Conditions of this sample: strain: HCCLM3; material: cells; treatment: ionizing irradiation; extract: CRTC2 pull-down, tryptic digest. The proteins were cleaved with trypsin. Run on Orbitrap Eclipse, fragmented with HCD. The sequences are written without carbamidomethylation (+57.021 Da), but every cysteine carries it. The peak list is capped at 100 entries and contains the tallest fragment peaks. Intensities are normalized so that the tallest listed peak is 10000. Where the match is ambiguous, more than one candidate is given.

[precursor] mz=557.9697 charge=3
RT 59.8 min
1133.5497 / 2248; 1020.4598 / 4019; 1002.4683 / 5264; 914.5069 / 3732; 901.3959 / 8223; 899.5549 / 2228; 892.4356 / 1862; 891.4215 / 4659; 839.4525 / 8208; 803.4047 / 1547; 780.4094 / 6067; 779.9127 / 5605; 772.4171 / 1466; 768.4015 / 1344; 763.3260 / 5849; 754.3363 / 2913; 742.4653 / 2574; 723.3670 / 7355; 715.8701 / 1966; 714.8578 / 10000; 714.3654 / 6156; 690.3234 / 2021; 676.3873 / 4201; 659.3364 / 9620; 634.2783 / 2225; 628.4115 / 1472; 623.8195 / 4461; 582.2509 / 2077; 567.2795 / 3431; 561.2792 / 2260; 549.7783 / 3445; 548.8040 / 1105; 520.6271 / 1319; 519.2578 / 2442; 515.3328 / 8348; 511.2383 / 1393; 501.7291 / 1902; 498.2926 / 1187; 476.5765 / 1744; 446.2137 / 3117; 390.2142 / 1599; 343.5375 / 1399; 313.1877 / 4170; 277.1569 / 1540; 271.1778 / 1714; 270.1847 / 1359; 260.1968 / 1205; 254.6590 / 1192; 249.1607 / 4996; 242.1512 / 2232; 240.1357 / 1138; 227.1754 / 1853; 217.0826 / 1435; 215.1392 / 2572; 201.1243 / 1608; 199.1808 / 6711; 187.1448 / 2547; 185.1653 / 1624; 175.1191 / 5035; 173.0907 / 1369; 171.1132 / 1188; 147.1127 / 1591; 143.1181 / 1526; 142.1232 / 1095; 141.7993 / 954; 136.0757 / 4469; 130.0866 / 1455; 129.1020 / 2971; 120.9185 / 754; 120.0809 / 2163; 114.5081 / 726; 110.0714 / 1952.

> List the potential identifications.
ILQALLEKEDESQR 99%

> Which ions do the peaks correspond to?
y1 (175.1191), a2 (199.1808), internal ES (217.0826), b2 (227.1754), internal LQ (242.1512), internal LQA (313.1877), y3 (390.2142), y7^2+ (446.2137), y8-H2O^2+ (501.7291), y4 (519.2578), y9^2+ (567.2795), y10^2+ (623.8195), y5 (634.2783), y11^2+ (659.3364), y12-H2O^2+ (714.3654), y12-NH3^2+ (714.8578), y12^2+ (723.3670), y6 (763.3260), y13^2+ (779.9127), y13^2+ iso1 (780.4094), y7 (891.4215), y8-H2O (1002.4683), y8 (1020.4598), y9 (1133.5497)